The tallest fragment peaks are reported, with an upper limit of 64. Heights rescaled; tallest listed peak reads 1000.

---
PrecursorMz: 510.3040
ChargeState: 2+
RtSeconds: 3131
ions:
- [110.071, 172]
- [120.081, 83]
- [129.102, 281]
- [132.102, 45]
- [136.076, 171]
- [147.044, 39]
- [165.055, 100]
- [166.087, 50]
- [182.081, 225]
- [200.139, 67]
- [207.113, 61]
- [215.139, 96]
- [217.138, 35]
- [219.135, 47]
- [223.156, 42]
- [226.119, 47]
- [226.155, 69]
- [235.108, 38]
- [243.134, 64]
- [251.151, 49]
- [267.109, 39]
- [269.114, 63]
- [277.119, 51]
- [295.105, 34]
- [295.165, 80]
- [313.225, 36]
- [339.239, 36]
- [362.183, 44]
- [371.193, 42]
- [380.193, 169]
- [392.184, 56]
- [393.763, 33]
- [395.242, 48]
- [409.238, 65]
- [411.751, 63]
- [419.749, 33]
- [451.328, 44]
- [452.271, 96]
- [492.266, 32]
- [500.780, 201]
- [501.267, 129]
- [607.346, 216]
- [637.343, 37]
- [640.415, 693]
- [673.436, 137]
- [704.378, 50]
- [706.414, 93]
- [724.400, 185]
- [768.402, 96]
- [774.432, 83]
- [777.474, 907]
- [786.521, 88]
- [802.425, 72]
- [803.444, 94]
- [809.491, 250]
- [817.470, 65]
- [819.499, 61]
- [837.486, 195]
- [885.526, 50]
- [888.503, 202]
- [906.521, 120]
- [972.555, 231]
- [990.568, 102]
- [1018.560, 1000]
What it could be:
* IEHPRAIAL | 0.99
Modified residues: none; Molecular formula: C46H78N14O12; Calculated monoisotopic mass: 1018.5924 Da; Mass error: +1.1 ppm; Intensity explained: 33%; Taxon: Homo sapiens; Measured neutral mass: 1018.593 Da; Order not shown by the fragments: P4-A6
Identified fragments: 110.071 immonium H; 132.102 y1; 215.139 a2; 243.134 b2; 362.183 b3-H2O; 380.193 b3; 409.238 b7++; 640.415 y6; 704.378 b6; 777.474 y7; 817.470 b7; 888.503 b8; 906.521 y8
Apparently also in the isolation window: AKIVPKISY [z=2] - 182.081 y1; 200.139 b2; 269.114 y2; 313.225 b3; 607.346 y5; 706.414 y6; 819.499 y7

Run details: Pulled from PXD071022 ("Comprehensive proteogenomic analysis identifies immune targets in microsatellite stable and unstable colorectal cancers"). The sample was sourced from Homo sapiens. Experimental condition: material: primary tumor tissue (colon); clinical group: colorectal adenocarcinoma; extract: HLA class I peptides (W6/32 immunoprecipitation). Peptides analyzed as is, no protease digest. The instrument used was Orbitrap Ascend.